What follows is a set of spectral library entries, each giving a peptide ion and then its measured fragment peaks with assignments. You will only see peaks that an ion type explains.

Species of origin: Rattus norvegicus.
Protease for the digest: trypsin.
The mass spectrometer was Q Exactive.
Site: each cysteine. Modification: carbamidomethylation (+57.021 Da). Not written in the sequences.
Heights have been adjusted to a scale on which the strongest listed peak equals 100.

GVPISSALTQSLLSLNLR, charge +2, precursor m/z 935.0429
[
1502.840 | 65 = y14;
1415.832 | 52 = y13;
1257.737 | 50 = y11;
1144.656 | 80 = y10;
1043.609 | 56 = y9;
915.563 | 57 = y8;
602.362 | 41 = y5;
402.244 | 21 = y3;
298.175 | 76 = int. PIS;
280.164 | 21 = int. PIS-H2O;
254.149 | 43 = b3;
175.119 | 65 = y1;
129.103 | 100 = a2
]
Assignment confidence: 0.99

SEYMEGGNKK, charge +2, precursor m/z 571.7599
[
926.433 | 54 = y8;
909.418 | 7 = y8-NH3;
763.385 | 60 = y7;
632.329 | 68 = y6;
614.318 | 15 = y6-H2O;
503.297 | 50 = y5;
463.719 | 9 = y8++;
446.268 | 5 = y4;
380.146 | 32 = b3;
295.111 | 10 = int. YM;
275.208 | 10 = y2;
267.114 | 32 = int. YM-CO;
243.146 | 6 = int. NK;
217.083 | 98 = b2;
189.086 | 87 = a2;
147.113 | 12 = y1;
136.075 | 100 = Imm-Y;
130.086 | 9 = y1-NH3;
129.102 | 36 = y1-H2O
]
Assignment confidence: 0.99